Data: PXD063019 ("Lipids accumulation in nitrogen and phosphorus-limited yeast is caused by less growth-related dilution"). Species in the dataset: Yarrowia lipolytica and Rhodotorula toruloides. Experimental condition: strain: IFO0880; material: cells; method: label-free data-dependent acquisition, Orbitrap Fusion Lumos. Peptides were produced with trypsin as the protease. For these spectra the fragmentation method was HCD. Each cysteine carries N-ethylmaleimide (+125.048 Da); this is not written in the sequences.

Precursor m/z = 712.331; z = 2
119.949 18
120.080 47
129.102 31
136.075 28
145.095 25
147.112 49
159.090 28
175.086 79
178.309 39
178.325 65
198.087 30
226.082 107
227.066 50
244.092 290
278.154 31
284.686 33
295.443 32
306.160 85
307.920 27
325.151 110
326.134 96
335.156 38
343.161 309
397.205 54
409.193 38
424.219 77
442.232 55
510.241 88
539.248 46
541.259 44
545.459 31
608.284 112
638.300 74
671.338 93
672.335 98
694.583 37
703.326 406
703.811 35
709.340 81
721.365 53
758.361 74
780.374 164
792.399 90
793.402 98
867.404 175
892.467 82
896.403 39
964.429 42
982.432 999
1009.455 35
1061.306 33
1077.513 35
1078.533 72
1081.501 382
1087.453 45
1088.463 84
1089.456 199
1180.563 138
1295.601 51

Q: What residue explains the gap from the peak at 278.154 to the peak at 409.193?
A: Spacing 131.039 -> methionine (M), residue mass 131.040.

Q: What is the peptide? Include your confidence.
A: QDVVN[+0.9840]SAAQTMMK - secure

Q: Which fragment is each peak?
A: y1-H2O (129.102) | y1 (147.112) | b2-H2O (226.082) | b2-NH3 (227.066) | b2 (244.092) | y2 (278.154) | b3-H2O (325.151) | b3-NH3 (326.134) | b3 (343.161) | y3 (409.193) | b4-H2O (424.219) | b4 (442.232) | y4 (510.241) | b5-H2O (539.248) | y10²⁺ (541.259) | y5 (638.300) | prec-H2O²⁺ (703.326) | prec-NH3²⁺ (703.811) | y6 (709.340) | y7 (780.374) | y8 (867.404) | b9-H2O (896.403) | y9-H2O (964.429) | y9 (982.432) | y10 (1081.501) | y11 (1180.563) | y12 (1295.601)